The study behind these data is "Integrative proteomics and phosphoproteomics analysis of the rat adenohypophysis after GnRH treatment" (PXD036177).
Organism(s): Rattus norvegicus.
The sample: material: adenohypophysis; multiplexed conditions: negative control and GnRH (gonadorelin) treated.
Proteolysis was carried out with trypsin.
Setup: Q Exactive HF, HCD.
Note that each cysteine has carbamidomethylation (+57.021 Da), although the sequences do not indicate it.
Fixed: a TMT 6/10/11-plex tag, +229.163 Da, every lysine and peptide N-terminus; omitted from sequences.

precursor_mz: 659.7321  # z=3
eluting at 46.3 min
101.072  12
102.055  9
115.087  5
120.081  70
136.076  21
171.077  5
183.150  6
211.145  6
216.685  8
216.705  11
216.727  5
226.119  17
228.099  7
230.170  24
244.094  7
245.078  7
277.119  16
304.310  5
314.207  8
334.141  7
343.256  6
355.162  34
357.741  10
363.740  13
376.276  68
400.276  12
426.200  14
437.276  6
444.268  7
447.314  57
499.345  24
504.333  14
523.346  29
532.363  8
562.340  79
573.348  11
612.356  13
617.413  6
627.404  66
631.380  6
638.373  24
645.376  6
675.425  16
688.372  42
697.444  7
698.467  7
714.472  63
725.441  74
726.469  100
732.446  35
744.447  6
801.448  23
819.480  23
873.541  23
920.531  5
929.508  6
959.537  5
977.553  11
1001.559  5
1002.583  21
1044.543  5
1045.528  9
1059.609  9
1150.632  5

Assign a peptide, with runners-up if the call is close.
VDPALPQEAIPLQK 0.99

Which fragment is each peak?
{"376.276": "y1+", "504.333": "y2+", "617.413": "y3+", "714.472": "y4+", "357.741": "y4++", "444.268": "b2+", "612.356": "b4+", "725.441": "b5+", "1150.632": "b9+", "697.444": "y4-NH3+", "355.162": "int PQE", "426.200": "int PQEA", "101.072": "imm. Q", "102.055": "imm. E", "230.170": "tag ion"}

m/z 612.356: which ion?
The ion observed at m/z 612.356 is b4+. It represents the first 4 residues (VDPA), charge 1+.

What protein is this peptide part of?
Extracellular matrix protein 1 (Ecm1, Q62894), residues 107 to 120.

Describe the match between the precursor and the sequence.
Calculation gives m/z 659.7310, hence an error of +1.6 ppm.